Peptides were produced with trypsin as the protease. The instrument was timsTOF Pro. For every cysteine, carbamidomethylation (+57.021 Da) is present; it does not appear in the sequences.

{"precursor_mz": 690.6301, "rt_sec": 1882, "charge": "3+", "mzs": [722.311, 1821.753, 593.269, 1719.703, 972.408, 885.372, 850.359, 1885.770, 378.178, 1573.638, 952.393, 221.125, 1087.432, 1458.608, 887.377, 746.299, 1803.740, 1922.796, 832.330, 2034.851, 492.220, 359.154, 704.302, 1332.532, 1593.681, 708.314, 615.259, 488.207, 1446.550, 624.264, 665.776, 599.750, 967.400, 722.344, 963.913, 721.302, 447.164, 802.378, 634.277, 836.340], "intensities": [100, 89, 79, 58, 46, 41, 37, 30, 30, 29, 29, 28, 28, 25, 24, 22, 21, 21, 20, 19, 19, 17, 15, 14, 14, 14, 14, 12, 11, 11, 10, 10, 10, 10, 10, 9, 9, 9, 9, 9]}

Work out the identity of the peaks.
y3 +CAK (378.18) | y4 +N (492.22) | y5 +T (593.27) | y6 +E (722.31) | y7 +Y (885.37) | y8 +S (972.41) | y9 +D (1087.43) | y12 +KDQ (1458.61) | y13 +D (1573.64) | y15 +TF (1821.75) | y16 +T (1922.80) | y6-H2O (704.30) | y12-NH3 2+ (721.30) | y15-H2O (1803.74) | b6-H2O (722.34) | a2 (221.13) | int. DKD (359.15) | int. TNCA (447.16)

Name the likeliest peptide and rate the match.
FTTFDKDQDSYETNCAK, 0.99

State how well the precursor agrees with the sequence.
Against the calculated m/z of 690.6301, the error is 0.0 ppm.